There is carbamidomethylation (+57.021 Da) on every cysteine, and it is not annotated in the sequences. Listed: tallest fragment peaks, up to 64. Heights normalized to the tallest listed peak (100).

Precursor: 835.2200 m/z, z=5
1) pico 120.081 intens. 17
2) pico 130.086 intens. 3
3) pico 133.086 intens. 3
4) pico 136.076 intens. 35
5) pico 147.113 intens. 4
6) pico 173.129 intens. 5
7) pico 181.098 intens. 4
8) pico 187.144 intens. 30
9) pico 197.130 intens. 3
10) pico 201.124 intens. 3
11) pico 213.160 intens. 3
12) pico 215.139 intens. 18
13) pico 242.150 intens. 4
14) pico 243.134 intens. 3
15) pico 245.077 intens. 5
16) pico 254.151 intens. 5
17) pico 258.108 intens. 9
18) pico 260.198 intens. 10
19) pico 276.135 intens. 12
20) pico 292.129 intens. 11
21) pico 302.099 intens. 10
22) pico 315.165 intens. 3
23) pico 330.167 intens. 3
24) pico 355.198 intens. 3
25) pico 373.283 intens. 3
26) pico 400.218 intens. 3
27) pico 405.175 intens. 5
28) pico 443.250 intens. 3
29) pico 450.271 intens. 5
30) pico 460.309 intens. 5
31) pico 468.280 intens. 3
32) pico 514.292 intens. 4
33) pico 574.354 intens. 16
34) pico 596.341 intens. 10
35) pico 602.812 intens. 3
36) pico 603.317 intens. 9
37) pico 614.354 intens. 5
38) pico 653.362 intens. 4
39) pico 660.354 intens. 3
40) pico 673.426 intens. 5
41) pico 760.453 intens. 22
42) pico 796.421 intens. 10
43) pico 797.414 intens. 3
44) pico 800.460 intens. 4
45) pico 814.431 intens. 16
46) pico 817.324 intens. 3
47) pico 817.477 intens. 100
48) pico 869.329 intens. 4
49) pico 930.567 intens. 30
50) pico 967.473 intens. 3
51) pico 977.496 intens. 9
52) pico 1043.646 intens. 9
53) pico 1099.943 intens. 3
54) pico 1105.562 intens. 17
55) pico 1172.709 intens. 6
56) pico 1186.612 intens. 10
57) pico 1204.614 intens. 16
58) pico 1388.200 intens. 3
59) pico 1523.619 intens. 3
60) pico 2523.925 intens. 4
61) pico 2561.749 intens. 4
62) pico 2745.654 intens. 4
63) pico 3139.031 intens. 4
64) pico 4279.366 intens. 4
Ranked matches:
* TLASLQAEYQVLASLELQ[Deamidated]DGEDEGYFQELLGSVNSLLK (prob. 45%)
* TLASLQAEYQVLASLELQDGEDEGYFQ[Deamidated]ELLGSVNSLLK (prob. 30%)
* TLASLQAEYQVLASLELQDGEDEGYFQELLGSVNSLLK via the M+1 peak (prob. 15%)
Source protein: Nucleotide exchange factor SIL1 (SIL1, Q9H173) | Taxon: Homo sapiens | Observed mass: 4171.064 Da
Fragment assignments for the first candidate:
- y1, 147.113
- y2, 260.198
- y3, 373.283
- y3++, 187.144
- y4, 460.309
- y5, 574.354
- y6, 673.426
- y7, 760.453
- y8, 817.477
- y9, 930.567
- y10, 1043.646
- y11, 1172.709
- b2, 215.139
- b6, 614.354
- b8, 814.431
- b9, 977.496
- b10, 1105.562
- b11, 1204.614
- y1-NH3, 130.086
- y8-NH3, 800.460
- b2-H2O, 197.130
- b4-H2O, 355.198
- b5-H2O, 468.280
- b6-H2O, 596.341
- b8-H2O, 796.421
- b8-NH3, 797.414
- b11-H2O, 1186.612
- internal SL-CO, 173.129
- internal SL, 201.124
- internal VL, 213.160
- internal LQ, 242.150
- internal LE, 243.134
- internal Q[Deamidated]D, 245.077
- internal QE, 258.108
- internal FQ, 276.135
- internal YQ, 292.129
- internal Q[Deamidated]DG, 302.099
- internal NSL, 315.165
- internal SLE, 330.167
- internal ASLQ, 400.218
- internal FQE, 405.175
- internal SLEL, 443.250
- imm. F, 120.081
- imm. Y, 136.076

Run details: Sample from Homo sapiens. Digest: trypsin. Fragmented using HCD.